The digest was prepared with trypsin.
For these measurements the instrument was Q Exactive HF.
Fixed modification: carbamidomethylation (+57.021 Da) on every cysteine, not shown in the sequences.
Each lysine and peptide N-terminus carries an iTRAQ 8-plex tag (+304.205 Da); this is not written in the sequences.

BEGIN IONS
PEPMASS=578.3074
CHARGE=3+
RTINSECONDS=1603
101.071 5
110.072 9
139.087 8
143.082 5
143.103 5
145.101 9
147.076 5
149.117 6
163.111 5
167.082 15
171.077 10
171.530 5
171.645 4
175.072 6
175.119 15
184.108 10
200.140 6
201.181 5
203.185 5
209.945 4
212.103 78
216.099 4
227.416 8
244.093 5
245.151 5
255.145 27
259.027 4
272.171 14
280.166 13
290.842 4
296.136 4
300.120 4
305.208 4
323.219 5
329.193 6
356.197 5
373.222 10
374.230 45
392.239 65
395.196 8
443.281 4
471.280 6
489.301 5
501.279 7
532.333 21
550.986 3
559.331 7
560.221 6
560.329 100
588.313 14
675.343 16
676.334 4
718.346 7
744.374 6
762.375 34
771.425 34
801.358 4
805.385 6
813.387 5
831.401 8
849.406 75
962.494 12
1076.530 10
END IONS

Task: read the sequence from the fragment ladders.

A precursor at m/z 578.3074 with charge 3+ means a neutral mass of 1731.900 Da.

Start at 19.018 (water plus a proton) and follow the y series from the C-terminus:
y1 175.119: +156.101 = R
y2 272.171: +97.052 = P
y3 373.222: +101.051 = T
y4 501.279: +128.057 = Q
y5 588.313: +87.034 = S
y6 675.343: +87.030 = S
y7 762.375: +87.032 = S
y8 849.406: +87.031 = S
y9 962.494: +113.088 = L/I
y10 1076.530: +114.036 = N
End of the y ladder to MH+: 656.38 = residues not identified by this step

The b ladder begins at 1.007 (a proton) and is read from the N-terminus:
b1 392.239: +391.232 = S with the terminal +304.21
b2 489.301: +97.062 = P
b3 560.329: +71.028 = A
b5 771.425: +211.096 = a gap consistent with N + P

Between the cleavages of b 560.329 and y 1076.530, by the precursor mass: 97.06 = P

The assignment is SPAPNISSSSQTPR, and calculation gives its mass as 1731.906 Da. Caveat: nothing in these steps tells L from I.

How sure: 99%
Annotation: [(101.07, "imm(Q)"), (147.08, "internal-SS-CO"), (175.07, "internal-SS"), (175.12, "y1"), (184.11, "internal-PN-CO"), (212.10, "internal-PN"), (216.10, "internal-SQ"), (255.15, "y2-NH3"), (272.17, "y2"), (356.20, "y3-NH3"), (373.22, "y3"), (392.24, "b1"), (471.28, "b2-H2O"), (489.30, "b2"), (501.28, "y4"), (532.33, "a3"), (560.33, "b3"), (588.31, "y5"), (675.34, "y6"), (744.37, "y7-H2O"), (762.38, "y7"), (771.43, "b5"), (831.40, "y8-H2O"), (849.41, "y8"), (962.49, "y9"), (1076.53, "y10")]